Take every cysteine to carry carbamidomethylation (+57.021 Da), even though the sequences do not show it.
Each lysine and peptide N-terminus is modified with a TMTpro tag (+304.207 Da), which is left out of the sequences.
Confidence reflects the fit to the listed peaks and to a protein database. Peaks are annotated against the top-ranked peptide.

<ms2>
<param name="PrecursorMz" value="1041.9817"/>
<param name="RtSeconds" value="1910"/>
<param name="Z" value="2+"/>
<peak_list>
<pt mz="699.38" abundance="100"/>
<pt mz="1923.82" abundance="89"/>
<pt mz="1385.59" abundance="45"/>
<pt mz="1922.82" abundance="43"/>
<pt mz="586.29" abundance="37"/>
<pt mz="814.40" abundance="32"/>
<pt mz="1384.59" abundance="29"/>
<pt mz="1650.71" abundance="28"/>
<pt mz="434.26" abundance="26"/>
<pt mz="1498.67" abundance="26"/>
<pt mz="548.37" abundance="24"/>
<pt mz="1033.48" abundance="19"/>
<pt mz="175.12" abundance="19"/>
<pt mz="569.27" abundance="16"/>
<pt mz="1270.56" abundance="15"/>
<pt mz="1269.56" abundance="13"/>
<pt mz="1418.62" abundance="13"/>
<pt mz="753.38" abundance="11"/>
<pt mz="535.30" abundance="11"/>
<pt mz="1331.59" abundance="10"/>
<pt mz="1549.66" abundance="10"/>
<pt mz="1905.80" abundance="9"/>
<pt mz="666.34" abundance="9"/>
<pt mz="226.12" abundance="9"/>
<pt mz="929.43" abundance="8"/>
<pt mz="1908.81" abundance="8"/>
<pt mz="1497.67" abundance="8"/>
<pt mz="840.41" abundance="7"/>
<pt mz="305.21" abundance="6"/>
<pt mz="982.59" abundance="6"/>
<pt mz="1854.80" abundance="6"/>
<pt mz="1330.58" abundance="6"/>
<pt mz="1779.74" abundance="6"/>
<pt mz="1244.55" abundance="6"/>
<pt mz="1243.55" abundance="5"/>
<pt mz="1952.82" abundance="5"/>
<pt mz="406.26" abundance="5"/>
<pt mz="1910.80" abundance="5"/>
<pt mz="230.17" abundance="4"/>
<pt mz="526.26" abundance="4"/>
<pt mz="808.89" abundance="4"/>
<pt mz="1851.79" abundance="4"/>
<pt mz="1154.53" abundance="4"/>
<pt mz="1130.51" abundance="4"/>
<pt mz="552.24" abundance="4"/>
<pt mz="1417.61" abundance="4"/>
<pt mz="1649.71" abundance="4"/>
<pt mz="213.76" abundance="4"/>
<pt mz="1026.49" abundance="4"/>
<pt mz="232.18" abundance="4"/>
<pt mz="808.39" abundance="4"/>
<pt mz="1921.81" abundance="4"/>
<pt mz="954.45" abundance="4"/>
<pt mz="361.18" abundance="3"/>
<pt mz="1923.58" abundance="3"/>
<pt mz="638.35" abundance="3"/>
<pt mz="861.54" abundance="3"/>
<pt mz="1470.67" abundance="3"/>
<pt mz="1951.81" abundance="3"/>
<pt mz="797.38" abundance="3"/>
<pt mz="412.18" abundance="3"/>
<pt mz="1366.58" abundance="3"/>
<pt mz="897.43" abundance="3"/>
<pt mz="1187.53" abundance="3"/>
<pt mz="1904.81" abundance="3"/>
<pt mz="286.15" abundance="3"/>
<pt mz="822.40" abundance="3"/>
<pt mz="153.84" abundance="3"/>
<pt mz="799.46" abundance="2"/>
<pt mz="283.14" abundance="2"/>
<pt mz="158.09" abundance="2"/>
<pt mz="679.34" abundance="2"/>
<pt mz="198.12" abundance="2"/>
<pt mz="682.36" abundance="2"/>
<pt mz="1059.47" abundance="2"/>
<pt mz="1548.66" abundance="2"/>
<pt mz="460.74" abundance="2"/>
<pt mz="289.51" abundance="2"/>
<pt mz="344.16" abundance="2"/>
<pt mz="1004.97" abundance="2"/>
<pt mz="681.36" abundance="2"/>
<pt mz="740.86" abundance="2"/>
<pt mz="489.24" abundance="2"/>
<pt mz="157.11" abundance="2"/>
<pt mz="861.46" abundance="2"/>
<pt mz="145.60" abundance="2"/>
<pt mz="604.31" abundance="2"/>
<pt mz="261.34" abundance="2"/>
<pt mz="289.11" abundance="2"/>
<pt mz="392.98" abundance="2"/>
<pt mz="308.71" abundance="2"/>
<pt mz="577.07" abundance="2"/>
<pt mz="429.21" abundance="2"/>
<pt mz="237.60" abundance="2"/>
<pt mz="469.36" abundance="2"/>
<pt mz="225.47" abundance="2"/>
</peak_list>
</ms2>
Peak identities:
175.12: y1
361.18: y3
489.24: y4
586.29: y5
699.38: y6
814.40: y7
929.43: y8
1243.55: y12
1330.58: y13
1417.61: y14
1548.66: y15
1649.71: y16
434.26: b1
535.30: b2
666.34: b3
753.38: b4
840.41: b5
897.43: b6
954.45: b7
1154.53: b9
1269.56: b10
1384.59: b11
1497.67: b12
157.11: y1-H2O
158.09: y1-NH3
286.15: y2-H2O
344.16: y3-NH3
569.27: y5-NH3
681.36: y6-H2O
797.38: y7-NH3
822.40: b5-H2O
1366.58: b11-H2O
406.26: a1
638.35: a3
1033.48: precursor-NH3²⁺
198.12: internal-PQ-CO
226.12: internal-PQ
283.14: internal-PQG
289.11: internal-SSGG
412.18: internal-PQGE
305.21: whole tag
1244.55: y12 iso1
1270.56: b10 iso1
1385.59: b11 iso1
Candidates:
1. ETMSSGGAEDDIPQGER | very high, 99%
Modifications: only the fixed ones; Molecular formula: C77[13C]7H136N22[15N]2O35S; Explained intensity: 56%; Bonds covered: 14 of 16; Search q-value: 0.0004; Organism: Mus musculus; Order not fixed by the main ion series: A8-E9, G15-E16

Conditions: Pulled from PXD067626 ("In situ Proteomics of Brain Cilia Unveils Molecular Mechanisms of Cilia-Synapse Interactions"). Sample species: Mus musculus. Conditions of this sample: extract: streptavidin-enriched biotinylated proteins; fraction: fraction 1. Enzymatic digestion was performed using trypsin. Ions fragmented via HCD.